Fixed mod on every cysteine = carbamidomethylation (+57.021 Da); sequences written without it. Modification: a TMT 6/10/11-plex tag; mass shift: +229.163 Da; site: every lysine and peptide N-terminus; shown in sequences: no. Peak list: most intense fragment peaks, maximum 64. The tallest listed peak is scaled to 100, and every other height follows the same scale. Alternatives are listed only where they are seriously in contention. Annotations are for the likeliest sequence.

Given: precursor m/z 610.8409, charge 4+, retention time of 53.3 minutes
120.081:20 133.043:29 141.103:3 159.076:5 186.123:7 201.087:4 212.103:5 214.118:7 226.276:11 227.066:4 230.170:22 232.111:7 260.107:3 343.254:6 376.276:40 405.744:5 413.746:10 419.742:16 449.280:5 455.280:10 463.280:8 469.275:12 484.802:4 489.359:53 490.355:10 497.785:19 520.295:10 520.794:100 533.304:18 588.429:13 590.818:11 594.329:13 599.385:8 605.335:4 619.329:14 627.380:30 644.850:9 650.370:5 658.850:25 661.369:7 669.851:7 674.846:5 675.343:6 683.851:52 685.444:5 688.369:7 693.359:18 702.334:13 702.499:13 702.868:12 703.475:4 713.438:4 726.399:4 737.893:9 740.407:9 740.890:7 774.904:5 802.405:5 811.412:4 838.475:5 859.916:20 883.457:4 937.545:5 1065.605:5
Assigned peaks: y(1)+ 376.276, y(2)+ 489.359, y(3)+ 588.429, y(10)++ 688.369, b(1)+ 343.254, b(3)+ 627.380, b(5)+ 838.475, b(5)++ 419.742, b(6)+ 937.545, b(6)++ 469.275, b(7)++ 497.785, b(8)+ 1065.605, b(8)++ 533.304, b(9)++ 590.818, b(10)++ 619.329, b(11)++ 683.851, y(4)-NH3+ 685.444, b(11)-H2O++ 674.846, b(11)-NH3++ 675.343, a(3)+ 599.385, int NV-CO 186.123, int PN 212.103, int NV 214.118, int CV-CO 232.111, int CV 260.107, Imm-F 120.081, Imm-C(cam) 133.043, whole tag 230.170
Proposed sequence: IFHPNVGAN[Deamidated]GEICVNVLK, almost certain, 99%
Monoisotopic mass: 2439.3350 Da; Precursor mass error: -0.2 ppm; Bonds covered: 12 of 17; From protein: Ubiquitin-conjugating enzyme E2 S (UBE2S, Q16763); Organism: Homo sapiens; Observed mass: 2439.334 Da

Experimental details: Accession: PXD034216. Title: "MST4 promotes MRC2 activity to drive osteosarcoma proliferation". In terms of species, the sample is from Homo sapiens. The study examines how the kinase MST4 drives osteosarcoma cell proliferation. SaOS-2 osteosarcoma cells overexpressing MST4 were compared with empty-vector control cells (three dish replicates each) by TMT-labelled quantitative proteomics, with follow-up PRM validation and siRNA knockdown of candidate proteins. Recorded for this sample: strain: SaOS-2; material: osteosarcoma cells; tmt mix: MST4 overexpression and empty vector control, three replicates each. The sample was digested using trypsin. Acquisition: HCD on Orbitrap Fusion.